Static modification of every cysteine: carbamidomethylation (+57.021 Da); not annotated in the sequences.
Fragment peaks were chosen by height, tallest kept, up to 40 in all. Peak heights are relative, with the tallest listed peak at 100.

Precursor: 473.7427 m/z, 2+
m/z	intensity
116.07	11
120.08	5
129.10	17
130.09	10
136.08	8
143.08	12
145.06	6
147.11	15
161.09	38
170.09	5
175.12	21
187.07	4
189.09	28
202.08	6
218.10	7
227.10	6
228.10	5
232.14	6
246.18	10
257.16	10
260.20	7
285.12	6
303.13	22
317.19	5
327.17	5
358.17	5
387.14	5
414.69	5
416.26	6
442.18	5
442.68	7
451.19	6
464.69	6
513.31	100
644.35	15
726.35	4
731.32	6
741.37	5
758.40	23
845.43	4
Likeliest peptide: TSNMPVAAR
Est. probability: 99%
Close rivals: -
Mods: none
Chemical formula: C38H67N13O13S
Monoisotopic mass: 945.4702 Da
Share of listed intensity explained: 63%
Backbone bonds with an ion: 7 of 8
Observed mass: 945.471 Da
Termini: one end was not made by the enzyme
Order taken from the database: none
Fragment matches: internal AA = 143.08, a2 = 161.09, y1 = 175.12, b2 = 189.09, internal SN = 202.08, y5(2+) = 257.16, b3-18 = 285.12, b3 = 303.13, y3 = 317.19, y4 = 416.26, y5 = 513.31, y6 = 644.35, y7-17 = 741.37, y7 = 758.40, y8 = 845.43

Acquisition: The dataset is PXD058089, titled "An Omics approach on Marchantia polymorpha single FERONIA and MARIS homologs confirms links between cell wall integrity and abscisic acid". The sample derives from Marchantia polymorpha. The sample: run type: fraction series; material: thallus with rhizoids; pooled conditions: Tak-1, Tak-2, Mpfer-1, Mpmri-1; extract: strong cation exchange fractionation; fraction: SCX fraction 5. The enzyme used for digestion was trypsin. Acquisition: HCD on Q Exactive Plus.